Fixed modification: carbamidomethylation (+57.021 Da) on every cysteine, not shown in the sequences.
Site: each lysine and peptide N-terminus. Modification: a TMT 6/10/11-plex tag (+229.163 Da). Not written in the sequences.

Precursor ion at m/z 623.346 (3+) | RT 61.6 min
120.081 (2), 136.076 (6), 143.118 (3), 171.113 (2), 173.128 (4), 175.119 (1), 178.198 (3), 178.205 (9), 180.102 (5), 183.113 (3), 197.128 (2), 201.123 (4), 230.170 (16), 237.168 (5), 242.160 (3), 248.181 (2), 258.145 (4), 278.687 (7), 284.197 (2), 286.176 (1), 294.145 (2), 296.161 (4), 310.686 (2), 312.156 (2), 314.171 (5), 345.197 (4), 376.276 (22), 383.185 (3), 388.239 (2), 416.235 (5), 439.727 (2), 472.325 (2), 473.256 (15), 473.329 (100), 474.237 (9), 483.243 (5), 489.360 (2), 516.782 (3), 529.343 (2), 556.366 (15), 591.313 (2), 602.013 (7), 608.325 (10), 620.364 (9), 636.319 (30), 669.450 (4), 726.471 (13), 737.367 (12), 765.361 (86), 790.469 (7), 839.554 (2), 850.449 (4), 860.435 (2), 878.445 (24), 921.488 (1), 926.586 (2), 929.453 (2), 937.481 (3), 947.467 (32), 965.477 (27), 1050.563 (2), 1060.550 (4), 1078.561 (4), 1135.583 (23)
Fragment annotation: 376.276 is y1 +K | 473.329 is y2 +P | 237.168 is y2^2 | 620.364 is y3 +M[Oxidation] | 310.686 is y3^2 | 790.469 is y5 +GL | 345.197 is b1 +D | 416.235 is b2 +A | 473.256 is b3 +G | 636.319 is b4 +Y | 765.361 is b5 +E | 878.445 is b6 +I | 965.477 is b7 +S | 1078.561 is b8 +L | 1135.583 is b9 +G | 556.366 is y3-CH4SO | 278.687 is y3-CH4SO^2 | 669.450 is y4-CH4SO | 726.471 is y5-CH4SO | 839.554 is y6-CH4SO | 926.586 is y7-CH4SO | 860.435 is b6-H2O | 947.467 is b7-H2O | 1060.550 is b8-H2O | 388.239 is a2 | 608.325 is a4 | 737.367 is a5 | 850.449 is a6 | 937.481 is a7 | 1050.563 is a8 | 602.013 is precursor-CH4SO^3 | 143.118 is int(LG-CO) | 171.113 is int(LG) | 173.128 is int(IS-CO) | 183.113 is int(IS-H2O) | 201.123 is int(IS) | 258.145 is int(SLG) | 284.197 is int(LGL) | 136.076 is immonium Y | 230.170 is intact tag
Proposed peptides:
- DAGYEISLGLM[Oxidation]PK, 99%
Molecular formula: C78[13C]8H140N16[15N]2O25S; Intensity explained: 88%; Cleavages seen: 12 of 12; From protein: Alpha-aminoadipic semialdehyde synthase, mitochondrial (Aass, Q99K67); Organism: Mus musculus; Observed mass: 1867.016 Da; Residues whose order the peaks leave open: none

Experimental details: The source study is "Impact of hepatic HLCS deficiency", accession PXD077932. The sample under study is from Mus musculus. Experimental condition: run type: fraction series; material: liver; genotype: Hlcs floxed; time: 24 h fasted; tmt mix: eGFP-injected control and iCre-injected Hlcs liver knockout; fraction: 4. Digestion was done with trypsin. Spectra were recorded on Orbitrap Fusion Lumos using HCD fragmentation.